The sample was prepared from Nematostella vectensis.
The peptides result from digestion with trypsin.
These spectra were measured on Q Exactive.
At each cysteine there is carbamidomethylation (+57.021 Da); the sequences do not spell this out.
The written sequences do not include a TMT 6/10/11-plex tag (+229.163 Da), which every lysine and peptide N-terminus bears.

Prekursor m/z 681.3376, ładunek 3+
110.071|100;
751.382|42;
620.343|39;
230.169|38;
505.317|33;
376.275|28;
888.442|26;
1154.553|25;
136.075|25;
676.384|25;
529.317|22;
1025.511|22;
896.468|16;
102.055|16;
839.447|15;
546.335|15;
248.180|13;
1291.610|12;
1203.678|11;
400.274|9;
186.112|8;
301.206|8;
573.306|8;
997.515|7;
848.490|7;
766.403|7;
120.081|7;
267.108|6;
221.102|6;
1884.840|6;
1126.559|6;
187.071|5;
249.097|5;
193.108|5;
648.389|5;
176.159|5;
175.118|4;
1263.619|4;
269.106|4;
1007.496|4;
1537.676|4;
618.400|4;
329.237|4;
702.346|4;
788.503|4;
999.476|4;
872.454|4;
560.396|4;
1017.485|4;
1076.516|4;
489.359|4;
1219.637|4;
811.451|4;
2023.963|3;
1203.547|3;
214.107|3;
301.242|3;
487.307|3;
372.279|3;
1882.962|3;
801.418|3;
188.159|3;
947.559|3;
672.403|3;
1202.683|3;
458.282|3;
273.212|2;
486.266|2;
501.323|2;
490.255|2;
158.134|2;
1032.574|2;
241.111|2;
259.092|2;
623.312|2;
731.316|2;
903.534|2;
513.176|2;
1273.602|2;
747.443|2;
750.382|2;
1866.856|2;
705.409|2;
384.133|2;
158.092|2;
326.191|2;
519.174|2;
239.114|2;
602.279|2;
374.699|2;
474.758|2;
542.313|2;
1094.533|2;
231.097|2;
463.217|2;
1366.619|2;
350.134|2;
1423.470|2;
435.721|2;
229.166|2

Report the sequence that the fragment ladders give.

The neutral mass of the precursor (m/z 681.3376, 3+) is 2040.991 Da.

y ladder as read from the C-terminus, with water plus a proton (19.018) as the base:
y1 376.275: +357.257 = K(+229.16)
y2 505.317: +129.042 = E
y3 620.343: +115.026 = D
y4 751.382: +131.039 = M
y5 888.442: +137.060 = H
y6 1017.485: +129.043 = E
y 1203.547: +186.062 = a gap that could be W, or A + D, or E + G
y 1366.619: +163.072 = Y
Last y ion to MH+: 675.38 = a gap, left open

b series (read from the N-terminus; start 1.007, a proton):
b1 301.206: +300.199 = A with the terminal +229.16
b2 400.274: +99.068 = V
b3 529.317: +129.043 = E
b4 676.384: +147.067 = F
b5 839.447: +163.063 = Y
b6 896.468: +57.021 = G
b7 1025.511: +129.043 = E
b8 1154.553: +129.042 = E
b9 1291.610: +137.057 = H
b11 1537.676: +246.066 = a gap that could be D + M
Difference between MH+ less water and the last b ion: 486.31 = a gap that could be E + K(+229.16)

AVEFYGEEHMDEK is the matched peptide, and its calculated mass is 2040.987 Da.

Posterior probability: 99%
Assigned peaks:
mz,ion
102.055,Imm-E
110.071,Imm-H
120.081,Imm-F
136.075,Imm-Y
187.071,internal GE
230.169,cleaved tag
231.097,internal EE-CO
239.114,internal EH-CO
241.111,internal HM-CO
249.097,internal EH-H2O
259.092,internal EE
267.108,internal EH
269.106,internal HM
273.212,a1
301.206,b1
350.134,internal YGE
372.279,a2
376.275,y1
384.133,internal HMD
400.274,b2
435.721,y5-H2O(2+)
487.307,y2-H2O
501.323,a3
505.317,y2
513.176,internal EHMD
529.317,b3
602.279,y8(2+)
620.343,y3
648.389,a4
676.384,b4
751.382,y4
811.451,a5
839.447,b5
888.442,y5
896.468,b6
997.515,a7
999.476,y6-H2O
1007.496,b7-H2O
1017.485,y6
1025.511,b7
1126.559,a8
1154.553,b8
1203.547,y8
1263.619,a9
1273.602,b9-H2O
1291.610,b9
1366.619,y9
1537.676,b11